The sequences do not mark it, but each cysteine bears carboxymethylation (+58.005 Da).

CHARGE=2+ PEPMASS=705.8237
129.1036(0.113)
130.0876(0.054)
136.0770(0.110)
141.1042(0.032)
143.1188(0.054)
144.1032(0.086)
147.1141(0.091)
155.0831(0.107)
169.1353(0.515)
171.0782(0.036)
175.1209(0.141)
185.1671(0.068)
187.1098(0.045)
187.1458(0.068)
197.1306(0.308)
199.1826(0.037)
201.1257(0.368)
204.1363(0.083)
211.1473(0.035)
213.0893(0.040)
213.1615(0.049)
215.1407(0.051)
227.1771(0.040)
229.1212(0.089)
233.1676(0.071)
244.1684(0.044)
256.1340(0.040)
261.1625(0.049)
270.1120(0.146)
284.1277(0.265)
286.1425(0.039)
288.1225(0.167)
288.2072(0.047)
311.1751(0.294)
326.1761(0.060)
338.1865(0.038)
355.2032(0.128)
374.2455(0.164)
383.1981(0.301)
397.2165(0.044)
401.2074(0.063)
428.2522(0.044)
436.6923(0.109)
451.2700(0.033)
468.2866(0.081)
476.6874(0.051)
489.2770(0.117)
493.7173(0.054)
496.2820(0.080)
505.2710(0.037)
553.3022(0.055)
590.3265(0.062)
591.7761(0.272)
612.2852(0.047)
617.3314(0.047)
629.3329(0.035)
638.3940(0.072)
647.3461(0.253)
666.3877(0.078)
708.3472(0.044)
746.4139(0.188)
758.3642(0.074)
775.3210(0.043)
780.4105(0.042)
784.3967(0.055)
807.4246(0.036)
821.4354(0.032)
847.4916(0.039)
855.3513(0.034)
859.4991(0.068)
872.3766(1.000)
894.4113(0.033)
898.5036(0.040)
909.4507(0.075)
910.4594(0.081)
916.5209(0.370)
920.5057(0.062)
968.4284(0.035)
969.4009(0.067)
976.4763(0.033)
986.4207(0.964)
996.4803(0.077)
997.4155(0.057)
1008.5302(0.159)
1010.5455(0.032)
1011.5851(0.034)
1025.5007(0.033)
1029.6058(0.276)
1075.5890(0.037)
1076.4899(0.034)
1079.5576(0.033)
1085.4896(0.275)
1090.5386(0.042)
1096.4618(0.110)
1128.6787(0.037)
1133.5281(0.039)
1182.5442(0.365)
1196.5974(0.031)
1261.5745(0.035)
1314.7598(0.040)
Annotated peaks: Y immonium = 136.0770, y1 = 175.1209, a2 = 201.1257, b2 = 229.1212, int(PVN) = 311.1751, b3 = 326.1761, y2 = 338.1865, y6++ = 436.6923, y3 = 451.2700, y7++ = 493.7173, y9++ = 591.7761, y4 = 612.2852, y5 = 775.3210, y6-NH3 = 855.3513, y6 = 872.3766, y7-NH3 = 969.4009, y7 = 986.4207, y8 = 1085.4896, y9 = 1182.5442
Call: DIPVNPM(+31.99)CIYR
Estimated probability: 0.90
Modifications: dioxidation on M7
Monoisotopic mass: 1409.6319 Da
Explained intensity: 39%
Measured neutral mass: 1409.633 Da

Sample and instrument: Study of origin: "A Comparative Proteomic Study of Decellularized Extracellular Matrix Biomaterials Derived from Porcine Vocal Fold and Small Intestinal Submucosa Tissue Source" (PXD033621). The origin of the sample is Sus scrofa. The sample: material: small intestinal submucosa; treatment: decellularized (commercial). Protease for the digest: trypsin. Which instrument? Orbitrap Fusion.